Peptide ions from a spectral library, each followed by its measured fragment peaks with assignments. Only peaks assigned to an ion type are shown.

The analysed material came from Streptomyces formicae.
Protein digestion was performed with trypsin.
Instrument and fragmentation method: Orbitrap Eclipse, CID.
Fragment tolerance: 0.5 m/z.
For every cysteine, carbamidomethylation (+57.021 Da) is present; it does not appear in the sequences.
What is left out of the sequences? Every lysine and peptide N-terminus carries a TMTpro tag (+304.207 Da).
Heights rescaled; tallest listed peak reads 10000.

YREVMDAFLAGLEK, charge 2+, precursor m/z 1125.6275
451.32, 1270 = y(1)
580.35, 954 = y(2)
693.43, 469 = y(3)
750.54, 2091 = y(4)
751.54, 206 = y(4) 13C
779.36, 309 = b(11)++
821.52, 1600 = y(5)
852.46, 229 = b(4)
853.60, 146 = b(4) 13C
900.48, 467 = b(13)++
934.64, 1043 = y(6)
935.60, 215 = y(6) 13C
983.55, 573 = b(5)
984.57, 145 = b(5) 13C
1080.66, 316 = b(6)-H2O
1081.63, 1183 = y(7)
1082.56, 393 = y(7) 13C
1098.55, 10000 = b(6)
1099.52, 2377 = b(6) 13C
1151.70, 215 = b(7)-H2O
1152.68, 6543 = y(8)
1153.66, 1458 = y(8) 13C
1169.51, 663 = b(7)
1170.55, 188 = b(7) 13C
1267.71, 557 = y(9)
1268.61, 143 = y(9) 13C
1288.72, 289 = a(8)
1316.65, 1090 = b(8)
1317.66, 351 = b(8) 13C
1398.74, 319 = y(10)
1399.74, 171 = y(10) 13C
1401.75, 535 = a(9)
1429.75, 1786 = b(9)
1430.77, 735 = b(9) 13C
1472.71, 397 = a(10)
1497.77, 241 = y(11)
1498.79, 138 = y(11) 13C
1500.76, 2500 = b(10)
1501.75, 830 = b(10) 13C
1557.79, 720 = b(11)
1558.80, 206 = b(11) 13C
1626.88, 285 = y(12)
1642.81, 372 = a(12)
1670.83, 1242 = b(12)
1671.82, 598 = b(12) 13C
1771.83, 223 = a(13)
1799.93, 2397 = b(13)
1800.92, 964 = b(13) 13C
Estimated confidence: 99%

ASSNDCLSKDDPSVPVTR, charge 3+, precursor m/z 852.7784
472.27, 670 = y(4)
755.50, 9595 = y(7)
756.46, 2517 = y(7) 13C
779.36, 922 = b(5)
780.19, 200 = b(5) 13C
835.03, 460 = b(10)-H2O++
843.92, 1549 = b(10)++
870.52, 891 = y(8)
871.55, 126 = y(8) 13C
889.47, 767 = y(13)++
901.42, 10000 = b(11)++
1043.01, 794 = b(14)++
1090.92, 233 = y(17)++
1191.58, 319 = b(17)++
Estimated confidence: 99%

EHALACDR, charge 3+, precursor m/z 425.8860
175.08, 2519 = y(1)
272.17, 1853 = y(2)-H2O
286.13, 10000 = b(2)++
321.67, 7533 = b(3)++
378.18, 3259 = b(4)++
413.80, 2002 = b(5)++
434.29, 3311 = b(1)
435.20, 975 = b(1) 13C
450.19, 1512 = y(3)
521.21, 6683 = y(4)
522.15, 1827 = y(4) 13C
571.33, 1801 = b(2)
572.34, 434 = b(2) 13C
634.32, 4427 = y(5)
642.28, 494 = b(3)
705.27, 1938 = y(6)
Estimated confidence: 99%

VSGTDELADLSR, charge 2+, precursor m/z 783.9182
375.22, 5693 = y(3)
404.29, 3730 = b(1)
490.28, 948 = y(4)
491.19, 1443 = b(2)
561.36, 360 = y(5)
621.41, 320 = a(4)
649.49, 623 = b(4)
674.44, 2546 = y(6)
764.44, 6157 = b(5)
774.84, 6606 = parent-H2O++
803.42, 6753 = y(7)
893.48, 2749 = b(6)
1006.59, 966 = b(7)
1019.40, 518 = y(9)
1076.40, 1647 = y(10)
1077.55, 2568 = b(8)
1163.53, 9414 = y(11)
1174.57, 597 = b(9)-H2O
1192.55, 10000 = b(9)
1193.45, 1215 = b(9) 13C
1305.66, 770 = b(10)
1392.76, 1716 = b(11)
Estimated confidence: 99%

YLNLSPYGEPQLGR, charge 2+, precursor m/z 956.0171
440.27, 847 = a(1)
468.30, 3416 = b(1)
570.32, 7354 = y(5)
581.40, 1729 = b(2)
667.40, 355 = a(3)
695.44, 4639 = b(3)
696.41, 822 = b(3) 13C
756.33, 904 = y(7)
780.37, 862 = a(4)
808.51, 5259 = b(4)
809.48, 1096 = b(4) 13C
877.48, 1021 = b(5)-H2O
895.55, 8188 = b(5)
919.43, 761 = y(8)
947.00, 634 = parent-H2O++
1016.47, 9277 = y(9)
1085.50, 556 = y(10)-H2O
1103.53, 8765 = y(10)
1104.44, 1357 = y(10) 13C
1155.57, 1271 = b(7)
1198.56, 300 = y(11)-H2O
1212.79, 702 = b(8)
1216.58, 2988 = y(11)
1217.56, 676 = y(11) 13C
1313.77, 1035 = a(9) or y(12)-NH3
1324.67, 613 = b(9)-NH3
1330.63, 5391 = y(12)
1331.61, 780 = y(12) 13C
1341.66, 10000 = b(9)
1426.69, 328 = y(13)-NH3
1443.73, 6416 = y(13)
1444.71, 1296 = y(13) 13C
1566.72, 498 = b(11)
1679.85, 578 = b(12)
1736.81, 814 = b(13)
Estimated confidence: 99%

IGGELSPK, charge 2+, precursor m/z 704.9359
390.27, 1293 = a(1)
418.25, 4853 = b(1)
451.20, 1787 = y(1)
475.38, 854 = b(2)
532.28, 709 = b(3)
548.39, 10000 = y(2)
549.36, 911 = y(2) 13C
635.43, 4033 = y(3)
661.38, 3503 = b(4)
695.90, 3514 = parent-H2O++
748.49, 2343 = y(4)
774.44, 3457 = b(5)
775.61, 458 = b(5) 13C
843.50, 770 = b(6)-H2O
861.46, 8233 = b(6)
862.38, 1951 = b(6) 13C
934.42, 5347 = y(6)
958.47, 676 = b(7)
991.59, 9887 = y(7)
992.58, 680 = y(7) 13C
Estimated confidence: 99%